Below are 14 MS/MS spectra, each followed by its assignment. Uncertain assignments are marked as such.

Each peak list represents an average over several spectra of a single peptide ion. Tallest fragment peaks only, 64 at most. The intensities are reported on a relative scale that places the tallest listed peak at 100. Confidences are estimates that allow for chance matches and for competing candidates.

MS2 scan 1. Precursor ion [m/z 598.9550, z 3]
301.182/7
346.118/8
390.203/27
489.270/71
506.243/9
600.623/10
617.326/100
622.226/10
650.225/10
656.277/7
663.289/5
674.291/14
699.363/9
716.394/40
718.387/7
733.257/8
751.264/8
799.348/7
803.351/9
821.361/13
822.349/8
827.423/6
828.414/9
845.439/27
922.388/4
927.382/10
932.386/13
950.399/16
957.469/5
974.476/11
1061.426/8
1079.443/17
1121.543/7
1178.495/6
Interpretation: GTGITEDFEEVQVQSR (prob. 90%)
Calculated monoisotopic mass: 1793.8432 Da
Share of listed intensity explained: 79%
Bond coverage: 7 of 15
Peaks accounted for:
y(5) 617.326
y(4) 489.270
y(6) 716.394
y(7) 845.439
y(3) 390.203
b(10) 1079.443
b(9) 950.399
b(7) 674.291
b(8) 821.361
b(9)-18 932.386
y(8) 974.476
b(8)-18 803.351
y(7)-17 828.414
y(6)-17 699.363
internal-TED 346.118
b(10)-18 1061.426
y(9) 1121.543
b(7)-18 656.277
b(11) 1178.495
y(7)-18 827.423

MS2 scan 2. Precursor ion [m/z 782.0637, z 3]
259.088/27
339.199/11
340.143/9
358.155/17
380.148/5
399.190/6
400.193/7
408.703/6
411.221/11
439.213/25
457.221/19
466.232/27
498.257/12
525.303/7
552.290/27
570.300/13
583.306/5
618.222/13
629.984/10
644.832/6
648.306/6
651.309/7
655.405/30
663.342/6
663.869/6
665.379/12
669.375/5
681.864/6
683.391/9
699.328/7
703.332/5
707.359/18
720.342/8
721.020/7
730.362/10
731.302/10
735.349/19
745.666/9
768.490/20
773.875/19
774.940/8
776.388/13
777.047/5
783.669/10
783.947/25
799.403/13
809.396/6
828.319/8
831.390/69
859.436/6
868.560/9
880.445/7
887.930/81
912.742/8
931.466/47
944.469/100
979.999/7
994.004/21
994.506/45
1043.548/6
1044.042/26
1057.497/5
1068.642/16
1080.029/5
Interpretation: EEVVLLDSGDDKLPVSDDGTIK (prob. 99%)
Calculated monoisotopic mass: 2343.1693 Da
Share of listed intensity explained: 67%
Bond coverage: 11 of 21
Peaks accounted for:
y(18)(2+) 944.469
y(17)(2+) 887.930
y(16)(2+) 831.390
y(9) 931.466
y(19)(2+) 13C 994.506
a(6) 655.405
y(9)(2+) 466.232
b(2) 259.088
b(5)-18 552.290
b(4)-18 439.213
y(19)(2+) 994.004
b(4) 457.221
y(15)(2+) 773.875
y(7) 735.349
b(13)(2+) 707.359
b(3) 358.155
precursor-17(3+) 776.388
b(5) 570.300
b(6)-18 665.379
y(14)(2+) 730.362
b(3)-18 340.143
b(6) 683.391
y(20)(2+) 1043.548
y(6) 648.306
y(8)-18(2+) 408.703
internal-PVSD 399.190
b(10) 1057.497

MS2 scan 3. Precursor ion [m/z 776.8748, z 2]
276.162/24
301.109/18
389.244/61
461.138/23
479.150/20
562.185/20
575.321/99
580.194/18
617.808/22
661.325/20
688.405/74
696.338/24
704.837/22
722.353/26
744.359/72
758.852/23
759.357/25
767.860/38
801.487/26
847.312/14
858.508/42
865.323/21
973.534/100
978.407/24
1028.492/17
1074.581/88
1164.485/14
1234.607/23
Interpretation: GSSSC(cam)TN(deam)GLLWLTR (prob. 99%)
Calculated monoisotopic mass: 1551.7351 Da
Share of listed intensity explained: 81%
Bond coverage: 11 of 13
Peaks accounted for:
y(8) 973.534
y(4) 575.321
y(9) 1074.581
y(5) 688.405
y(3) 389.244
y(7) 858.508
precursor-18(2+) 767.860
y(6) 801.487
y(2) 276.162
b(10) 978.407
y(10) 1234.607
b(5)-18 461.138
y(10)(2+) 617.808
y(12)(2+) 704.837
b(9) 865.323
b(5) 479.150
b(6)-18 562.185
y(11)(2+) 661.325
b(6) 580.194
b(4)-18 301.109
b(11) 1164.485
b(9)-18 847.312

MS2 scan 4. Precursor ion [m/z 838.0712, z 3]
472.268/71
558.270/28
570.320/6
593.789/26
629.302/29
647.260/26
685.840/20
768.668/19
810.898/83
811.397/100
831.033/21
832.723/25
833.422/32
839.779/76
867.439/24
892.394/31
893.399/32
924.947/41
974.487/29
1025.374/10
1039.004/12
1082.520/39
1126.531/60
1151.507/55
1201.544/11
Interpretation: FNSSEVDIPPFGHDLGNVDPDIK (prob. 90%)
Calculated monoisotopic mass: 2511.1918 Da
Share of listed intensity explained: 54%
Bond coverage: 7 of 22
Peaks accounted for:
y(15)(2+) 13C 811.397
y(15)(2+) 810.898
y(4) 472.268
y(17)(2+) 924.947
y(20)(2+) 1082.520
b(8) 13C 893.399
b(8) 892.394
y(18)(2+) 974.487
b(6)-17 647.260
y(16)(2+) 867.439
y(19)(2+) 1039.004

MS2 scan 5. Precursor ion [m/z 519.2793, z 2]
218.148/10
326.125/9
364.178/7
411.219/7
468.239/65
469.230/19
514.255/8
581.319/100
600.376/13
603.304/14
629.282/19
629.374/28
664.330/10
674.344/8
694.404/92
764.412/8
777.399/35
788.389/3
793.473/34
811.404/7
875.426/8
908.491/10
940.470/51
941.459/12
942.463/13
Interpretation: EDVLLYSAK (prob. 99%)
Calculated monoisotopic mass: 1036.5441 Da
Share of listed intensity explained: 56%
Bond coverage: 6 of 8
Peaks accounted for:
y(5) 581.319
y(6) 694.404
y(4) 468.239
y(7) 793.473
y(2) 218.148
y(8) 908.491
b(3)-18 326.125
internal-LYS 364.178

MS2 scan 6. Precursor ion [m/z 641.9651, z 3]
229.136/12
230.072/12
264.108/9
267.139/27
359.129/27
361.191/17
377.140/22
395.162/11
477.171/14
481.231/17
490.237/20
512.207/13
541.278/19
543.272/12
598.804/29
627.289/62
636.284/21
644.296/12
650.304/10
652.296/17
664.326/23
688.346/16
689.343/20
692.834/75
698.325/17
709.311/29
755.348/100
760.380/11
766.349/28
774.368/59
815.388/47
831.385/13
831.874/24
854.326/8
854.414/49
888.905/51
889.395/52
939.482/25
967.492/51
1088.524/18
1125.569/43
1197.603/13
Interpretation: FN(deam)NYGMASALVQHEWR (prob. 60%); alternatively FNN(deam)YGMASALVQHEWR (prob. 40%)
Source protein: Outer plastidial membrane protein porin (POR1, P42057)
Peaks accounted for (best match):
y(5) 755.348
y(12)(2+) 692.834
y(4) 627.289
y(13)(2+) 774.368
y(15)(2+) 13C 889.395
y(15)(2+) 888.905
y(7) 967.492
y(6) 854.414
y(9) 1125.569
y(10)(2+) 598.804
b(13)-17(2+) 709.311
b(3)-18 359.129
y(14)(2+) 13C 831.874
y(11)(2+) 664.326
b(3) 377.140
precursor-17(3+) 636.284
y(3) 490.237
y(2) 361.191
y(14)(2+) 831.385
internal-N(deam)N 230.072
internal-QHE 395.162

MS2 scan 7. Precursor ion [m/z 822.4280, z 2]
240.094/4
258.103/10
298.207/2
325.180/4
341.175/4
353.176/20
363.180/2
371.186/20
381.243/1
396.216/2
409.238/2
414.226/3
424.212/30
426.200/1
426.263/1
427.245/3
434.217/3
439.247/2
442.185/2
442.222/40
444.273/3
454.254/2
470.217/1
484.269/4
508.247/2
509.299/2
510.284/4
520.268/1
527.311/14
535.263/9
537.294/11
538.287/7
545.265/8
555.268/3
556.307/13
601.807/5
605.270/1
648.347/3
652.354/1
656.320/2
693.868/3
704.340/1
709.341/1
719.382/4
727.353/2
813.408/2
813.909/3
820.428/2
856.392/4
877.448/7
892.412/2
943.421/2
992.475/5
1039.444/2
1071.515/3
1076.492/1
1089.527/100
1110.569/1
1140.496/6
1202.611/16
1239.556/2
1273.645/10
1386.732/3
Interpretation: EQLALPDGTAITAESK (prob. 99%)
Calculated monoisotopic mass: 1642.8414 Da
Share of listed intensity explained: 77%
Bond coverage: 12 of 15
Peaks accounted for:
y(11) 1089.527
b(4) 442.222
b(4)-18 424.212
b(3)-18 353.176
b(3) 371.186
y(12) 1202.611
b(5)-18 537.294
b(2) 258.103
y(13) 1273.645
y(5) 535.263
y(11)(2+) 545.265
y(9) 877.448
y(12)(2+) 601.807
y(10) 992.475
b(2)-18 240.094
y(7) 719.382
a(4) 414.226
y(14) 1386.732
precursor-17(2+) 813.909
y(11)-18 1071.515
y(6) 648.347
internal-PDGTAI 555.268
y(4) 434.217
y(14)(2+) 693.868
y(8) 820.428
y(3) 363.180
internal-LAL 298.207
precursor-18(2+) 813.408
internal-PDGTA 442.185
internal-QLAL 426.263
b(6) 652.354

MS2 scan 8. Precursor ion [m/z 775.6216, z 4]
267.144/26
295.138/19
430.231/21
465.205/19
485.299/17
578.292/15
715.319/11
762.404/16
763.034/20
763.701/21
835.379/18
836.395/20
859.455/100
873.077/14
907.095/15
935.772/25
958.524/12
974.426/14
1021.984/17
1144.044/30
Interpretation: FFSTIGC(cam)PFGEGC(cam)HFLHFVPGGYPAVAK (prob. 90%)
Calculated monoisotopic mass: 3098.4571 Da
Share of listed intensity explained: 82%
Bond coverage: 9 of 27
Peaks accounted for:
y(9) 859.455
y(21)(2+) 1144.044
a(2) 267.144
y(26)(3+) 935.772
y(9)(2+) 430.231
y(21)(3+) 763.034
b(4)-18 465.205
b(2) 295.138
y(23)(3+) 835.379
y(5) 485.299
y(19)(2+) 1021.984
y(8) 762.404
b(5)-18 578.292
y(24)(3+) 873.077
y(10) 958.524

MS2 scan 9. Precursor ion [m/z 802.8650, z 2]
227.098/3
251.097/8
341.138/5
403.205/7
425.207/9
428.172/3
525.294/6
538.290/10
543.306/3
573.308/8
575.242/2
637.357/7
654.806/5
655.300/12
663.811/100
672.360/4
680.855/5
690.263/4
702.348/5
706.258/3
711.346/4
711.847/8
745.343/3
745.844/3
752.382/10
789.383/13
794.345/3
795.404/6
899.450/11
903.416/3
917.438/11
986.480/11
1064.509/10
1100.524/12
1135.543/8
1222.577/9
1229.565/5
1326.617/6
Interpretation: DYPENSFDVIYSR (prob. 99%)
Calculated monoisotopic mass: 1603.7155 Da
Share of listed intensity explained: 68%
Bond coverage: 10 of 12
Peaks accounted for:
y(11)(2+) 663.811
y(11)-17(2+) 655.300
y(9) 1100.524
y(7) 899.450
y(8) 986.480
y(6) 752.382
y(4) 538.290
y(3) 425.207
a(2) 251.097
y(5) 637.357
y(11) 1326.617
y(10) 1229.565
y(11)-18(2+) 654.806
internal-PEN 341.138
internal-PENSFD 690.263
internal-PE 227.098
precursor-17(2+) 794.345
internal-PENS 428.172
y(12)(2+) 13C 745.844
b(6) 706.258
y(12)(2+) 745.343
internal-PENSF 575.242

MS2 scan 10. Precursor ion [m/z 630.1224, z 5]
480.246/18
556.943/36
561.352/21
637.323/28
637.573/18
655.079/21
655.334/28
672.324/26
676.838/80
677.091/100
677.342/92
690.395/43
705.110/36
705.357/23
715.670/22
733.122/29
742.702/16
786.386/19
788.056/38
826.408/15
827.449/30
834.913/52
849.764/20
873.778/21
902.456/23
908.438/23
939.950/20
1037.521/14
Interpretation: EAEISAALHEDLAKPHMESFLHEISLTK (prob. 90%)
Calculated monoisotopic mass: 3145.5754 Da
Share of listed intensity explained: 28%
Bond coverage: 6 of 27
Peaks accounted for:
y(14)(2+) 834.913
y(6) 690.395
y(20)(3+) 788.056
y(14)(3+) 556.943
y(7) 827.449
y(5) 561.352
y(13)(2+) 786.386
y(14)-17(2+) 826.408

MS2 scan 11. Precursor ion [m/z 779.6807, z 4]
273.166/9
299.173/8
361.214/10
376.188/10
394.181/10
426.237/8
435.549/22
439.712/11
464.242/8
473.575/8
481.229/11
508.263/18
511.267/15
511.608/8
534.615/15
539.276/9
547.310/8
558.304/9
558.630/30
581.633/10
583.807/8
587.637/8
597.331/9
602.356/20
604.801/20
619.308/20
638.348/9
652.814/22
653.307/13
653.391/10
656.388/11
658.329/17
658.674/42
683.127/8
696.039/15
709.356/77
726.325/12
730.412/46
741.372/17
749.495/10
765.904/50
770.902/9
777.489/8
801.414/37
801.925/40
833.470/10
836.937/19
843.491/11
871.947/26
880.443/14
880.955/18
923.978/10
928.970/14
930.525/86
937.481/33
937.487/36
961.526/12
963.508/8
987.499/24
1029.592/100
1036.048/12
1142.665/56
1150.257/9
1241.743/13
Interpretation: GGHAALPHHTIDPILAASN(deam)VIVSLQQLVSR (prob. 99%)
Calculated monoisotopic mass: 3114.6938 Da
Share of listed intensity explained: 63%
Bond coverage: 17 of 29
Peaks accounted for:
y(9) 1029.592
y(8) 930.525
b(14)(2+) 709.356
y(10) 1142.665
b(15)(2+) 765.904
y(6) 730.412
b(20)(3+) 658.674
b(16)(2+) 13C 801.925
b(16)(2+) 801.414
b(20)(2+) 987.499
b(13)(3+) 435.549
b(13)(2+) 652.814
y(5) 602.356
b(17)(2+) 836.937
b(18)(2+) 13C 880.955
b(8) 741.372
b(16)(3+) 534.615
b(18)(2+) 880.443
b(19)-18(2+) 928.970
b(13)(2+) 13C 653.307
y(11) 1241.743
y(7) 843.491
b(10)-18(2+) 481.229
b(9)(2+) 439.712
b(5) 394.181
y(3) 361.214
b(17)(3+) 558.304

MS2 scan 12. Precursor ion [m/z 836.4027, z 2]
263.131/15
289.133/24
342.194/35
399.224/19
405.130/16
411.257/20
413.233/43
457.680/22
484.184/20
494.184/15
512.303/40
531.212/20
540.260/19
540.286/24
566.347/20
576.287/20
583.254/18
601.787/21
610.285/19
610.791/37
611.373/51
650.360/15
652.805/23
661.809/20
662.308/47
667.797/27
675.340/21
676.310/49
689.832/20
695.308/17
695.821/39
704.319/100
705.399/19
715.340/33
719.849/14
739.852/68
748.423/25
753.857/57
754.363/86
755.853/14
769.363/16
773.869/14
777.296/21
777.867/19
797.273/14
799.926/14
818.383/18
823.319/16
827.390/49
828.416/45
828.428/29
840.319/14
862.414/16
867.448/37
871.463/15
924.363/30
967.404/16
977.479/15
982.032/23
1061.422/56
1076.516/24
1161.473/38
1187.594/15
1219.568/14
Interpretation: EIVAVVHSC(cam)HSMGVF (prob. 99%)
Calculated monoisotopic mass: 1670.7909 Da
Share of listed intensity explained: 40%
Bond coverage: 10 of 14
Peaks accounted for:
b(13)(2+) 704.319
b(14)(2+) 13C 754.363
b(14)(2+) 753.857
y(9) 1061.422
b(6) 611.373
precursor-18(2+) 827.390
b(4) 413.233
b(5) 512.303
b(3) 342.194
y(13)(2+) 715.340
y(8) 924.363
b(7) 748.423
y(9)(2+) 531.212
b(11)(2+) 610.285
y(5) 540.260
b(13)-18(2+) 695.308
b(9)-18 977.479
b(11) 1219.568

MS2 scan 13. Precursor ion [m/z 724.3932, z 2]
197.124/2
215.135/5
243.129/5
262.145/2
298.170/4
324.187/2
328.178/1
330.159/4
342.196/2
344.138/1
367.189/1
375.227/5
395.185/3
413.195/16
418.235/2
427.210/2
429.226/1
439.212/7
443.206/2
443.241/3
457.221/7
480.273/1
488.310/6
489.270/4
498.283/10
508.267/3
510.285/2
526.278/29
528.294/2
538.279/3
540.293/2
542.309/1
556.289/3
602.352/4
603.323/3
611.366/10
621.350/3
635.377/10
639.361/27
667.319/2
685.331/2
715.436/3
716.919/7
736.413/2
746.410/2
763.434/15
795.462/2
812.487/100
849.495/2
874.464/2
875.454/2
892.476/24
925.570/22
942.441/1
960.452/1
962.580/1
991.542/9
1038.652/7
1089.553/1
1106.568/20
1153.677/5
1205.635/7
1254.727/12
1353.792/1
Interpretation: ELVDVEQFLLSR (prob. 99%)
Calculated monoisotopic mass: 1446.7718 Da
Share of listed intensity explained: 34%
Bond coverage: 9 of 11
Peaks accounted for:
y(7) 892.476
y(9) 1106.568
y(6) 763.434
y(5) 635.377
y(8) 991.542
b(4)-18 439.212
y(10) 1205.635
b(4) 457.221
y(4) 488.310
y(3) 375.227
a(2) 215.135
b(2) 243.129
b(5) 556.289
b(5)-18 538.279
y(10)(2+) 603.323
y(2) 262.145
b(3)-18 324.187
internal-VDVE 443.206
y(7)-17 875.454
b(6)-18 667.319
a(5) 528.294
b(3) 342.196
y(6)-17 746.410
b(6) 685.331
y(7)-18 874.464
b(8) 960.452
a(4) 429.226
b(8)-18 942.441
internal-LVD 328.178
internal-DVE 344.138

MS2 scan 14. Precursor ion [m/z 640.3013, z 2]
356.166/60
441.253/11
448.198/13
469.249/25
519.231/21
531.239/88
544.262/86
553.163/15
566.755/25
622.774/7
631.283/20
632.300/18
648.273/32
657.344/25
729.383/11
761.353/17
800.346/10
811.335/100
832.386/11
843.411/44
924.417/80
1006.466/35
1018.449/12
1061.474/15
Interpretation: FAHLYEAGEDK (prob. 99%)
Calculated monoisotopic mass: 1278.5881 Da
Share of listed intensity explained: 68%
Bond coverage: 8 of 10
Peaks accounted for:
y(7) 811.335
y(9)(2+) 531.239
y(8) 924.417
b(3) 356.166
y(6) 648.273
b(4) 469.249
y(10)(2+) 566.755
y(5) 519.231
precursor-18(2+) 631.283
b(6) 761.353
y(9) 1061.474
y(4) 448.198
b(9) 1018.449
a(4) 441.253
b(7) 832.386

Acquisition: Derived from Zea mays. Fragmentation mode: CID.